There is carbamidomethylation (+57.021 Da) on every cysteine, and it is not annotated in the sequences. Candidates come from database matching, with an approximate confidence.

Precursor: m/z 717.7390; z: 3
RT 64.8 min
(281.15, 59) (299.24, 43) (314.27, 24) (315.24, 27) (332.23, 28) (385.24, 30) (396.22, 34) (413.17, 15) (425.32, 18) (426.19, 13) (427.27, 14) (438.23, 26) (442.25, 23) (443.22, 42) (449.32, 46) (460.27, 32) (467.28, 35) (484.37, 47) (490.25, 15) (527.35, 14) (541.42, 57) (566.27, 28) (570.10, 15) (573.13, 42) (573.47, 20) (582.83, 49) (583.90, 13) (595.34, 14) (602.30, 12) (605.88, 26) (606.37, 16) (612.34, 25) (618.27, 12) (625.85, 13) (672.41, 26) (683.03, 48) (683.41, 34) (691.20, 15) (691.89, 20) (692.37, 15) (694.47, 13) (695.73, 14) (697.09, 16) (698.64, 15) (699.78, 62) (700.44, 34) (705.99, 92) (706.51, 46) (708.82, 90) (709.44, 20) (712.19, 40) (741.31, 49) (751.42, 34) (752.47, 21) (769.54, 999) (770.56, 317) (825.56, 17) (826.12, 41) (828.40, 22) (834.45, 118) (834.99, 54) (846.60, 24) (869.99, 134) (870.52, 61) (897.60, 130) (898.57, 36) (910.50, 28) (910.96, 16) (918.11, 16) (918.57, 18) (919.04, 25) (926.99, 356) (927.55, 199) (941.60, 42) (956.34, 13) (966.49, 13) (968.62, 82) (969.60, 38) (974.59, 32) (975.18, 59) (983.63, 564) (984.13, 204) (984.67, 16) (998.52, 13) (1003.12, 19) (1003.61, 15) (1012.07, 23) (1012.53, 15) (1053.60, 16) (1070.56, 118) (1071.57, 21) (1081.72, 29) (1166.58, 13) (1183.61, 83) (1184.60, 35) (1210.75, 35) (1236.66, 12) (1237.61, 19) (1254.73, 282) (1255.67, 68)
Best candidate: GKLNAQESIELAKPVIQQGK
Probability correct: 99%
Lower-ranked matches: nothing close
Modified residues: none | Chemical formula: C94H163N27O30 | Monoisotopic mass: 2150.2059 Da | Error: -5.0 ppm | Explained intensity: 62% | Species: Prymnesium parvum | Observed mass: 2150.195 Da
Fragment ions:
y(3) +QGK	332.23
y(4) +Q	460.27
y(5) +I	573.47
y(6) +V	672.41
y(7) +P	769.54
y(8) +K	897.60
y(8)^2	449.32
y(9) +A	968.62
y(10) +L	1081.72
y(10)^2	541.42
y(11) +E	1210.75
y(11)^2	605.88
y(13)^2 +SI	705.99
y(15)^2 +QE	834.45
y(16)^2 +A	869.99
y(17)^2 +N	926.99
y(18)^2 +L	983.63
b(3) +GKL	299.24
b(5) +NA	484.37
b(6) +Q	612.34
b(8) +ES	828.40
b(9) +I	941.60
b(10) +E	1070.56
b(11) +L	1183.61
b(12) +A	1254.73
b(16)^2	846.60
b(17)^2 +Q	910.50
y(3)-NH3	315.24
y(4)-NH3	443.22
b(4)-NH3	396.22
b(5)-NH3	467.28
y(8)+i	898.57
y(9)+i	969.60
b(10)+i	1071.57
b(11)+i	1184.60
b(12)+i	1255.67

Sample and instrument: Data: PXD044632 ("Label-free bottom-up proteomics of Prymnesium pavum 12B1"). Sample organism: Prymnesium parvum. The digesting enzyme was trypsin. The instrument was Orbitrap Fusion, and the fragmentation method was CID. MS2 resolution: low (0.5 m/z tolerance).